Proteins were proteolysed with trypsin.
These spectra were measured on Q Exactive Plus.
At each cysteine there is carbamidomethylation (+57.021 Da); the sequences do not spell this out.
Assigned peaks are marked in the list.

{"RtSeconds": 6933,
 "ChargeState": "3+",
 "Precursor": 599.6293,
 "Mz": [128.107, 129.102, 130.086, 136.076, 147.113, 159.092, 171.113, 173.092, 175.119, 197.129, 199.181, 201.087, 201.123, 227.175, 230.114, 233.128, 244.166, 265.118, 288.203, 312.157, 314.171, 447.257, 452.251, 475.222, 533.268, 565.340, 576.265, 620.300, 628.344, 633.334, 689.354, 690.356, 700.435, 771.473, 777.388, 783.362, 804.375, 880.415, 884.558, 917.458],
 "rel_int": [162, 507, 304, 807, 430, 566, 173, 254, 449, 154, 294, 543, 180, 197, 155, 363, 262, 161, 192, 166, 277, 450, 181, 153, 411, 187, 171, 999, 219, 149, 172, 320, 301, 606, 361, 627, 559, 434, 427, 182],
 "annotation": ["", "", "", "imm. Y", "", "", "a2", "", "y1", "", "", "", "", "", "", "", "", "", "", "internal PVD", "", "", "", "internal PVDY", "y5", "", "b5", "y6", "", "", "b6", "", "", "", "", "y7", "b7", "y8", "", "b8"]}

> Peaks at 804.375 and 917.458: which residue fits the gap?
The gap comes to 113.083. The residue that fits is leucine or isoleucine (L/I), residue mass 113.084.

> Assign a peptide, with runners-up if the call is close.
TPVDYIDLPYSSSPSR (near certain)

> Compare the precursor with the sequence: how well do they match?
Error +1.8 ppm vs. calculated m/z 599.6282.

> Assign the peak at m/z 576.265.
m/z 576.265: b5, the first 5 residues (TPVDY), charge 1+.

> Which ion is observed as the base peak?
You are looking at y6 at m/z 620.300, which corresponds to the last 6 residues (SSSPSR), charge 1+.

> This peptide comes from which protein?
Sorbin and SH3 domain-containing protein 1 (Sorbs1, Q62417), residues 1189 to 1204.